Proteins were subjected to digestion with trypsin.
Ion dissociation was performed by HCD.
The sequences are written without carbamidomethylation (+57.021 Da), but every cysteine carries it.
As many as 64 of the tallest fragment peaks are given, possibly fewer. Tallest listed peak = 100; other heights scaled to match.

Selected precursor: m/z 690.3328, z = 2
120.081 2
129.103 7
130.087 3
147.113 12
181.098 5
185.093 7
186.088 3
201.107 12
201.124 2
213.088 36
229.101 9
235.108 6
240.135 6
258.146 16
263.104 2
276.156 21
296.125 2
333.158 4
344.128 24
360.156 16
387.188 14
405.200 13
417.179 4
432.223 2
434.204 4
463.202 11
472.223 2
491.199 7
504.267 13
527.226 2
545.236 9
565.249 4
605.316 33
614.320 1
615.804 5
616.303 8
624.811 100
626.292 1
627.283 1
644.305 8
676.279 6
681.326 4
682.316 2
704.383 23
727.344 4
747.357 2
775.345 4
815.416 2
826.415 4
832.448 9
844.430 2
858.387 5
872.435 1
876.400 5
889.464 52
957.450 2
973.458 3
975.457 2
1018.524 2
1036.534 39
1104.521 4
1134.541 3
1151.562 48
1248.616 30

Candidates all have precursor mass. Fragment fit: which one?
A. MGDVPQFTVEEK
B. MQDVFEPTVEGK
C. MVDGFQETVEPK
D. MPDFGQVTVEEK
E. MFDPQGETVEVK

D. b and y ions matched: 11 for A, 3 for B, 3 for C, 19 for D and 7 for E.

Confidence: 99%
Peak identities: y1 (147.113); y2 (276.156); y3 (405.200); y4 (504.267); y5 (605.316); y6 (704.383); y7 (832.448); y8 (889.464); y9 (1036.534); y10 (1151.562); y11 (1248.616); y11++ (624.811); b2 (229.101); b3 (344.128); b4 (491.199); b6 (676.279); b7 (775.345); b8 (876.400); b9 (975.457); y1-H2O (129.103); y1-NH3 (130.087); y2-H2O (258.146); y3-H2O (387.188); y7-NH3 (815.416); y8-NH3 (872.435); y9-H2O (1018.524); y10-NH3 (1134.541); y11-H2O++ (615.804); y11-NH3++ (616.303); b8-H2O (858.387); b9-H2O (957.450); a2 (201.107); a4 (463.202); a7 (747.357); precursor-H2O++ (681.326); internal PD-CO (185.093); internal GQ (186.088); internal VT (201.124); internal PD (213.088); internal DF-CO (235.108); internal DF (263.104); internal FGQ (333.158); internal PDF (360.156); internal PDFG (417.179); internal FGQV (432.223); internal PDFGQ (545.236); internal PDFGQV (644.305); immonium F (120.081)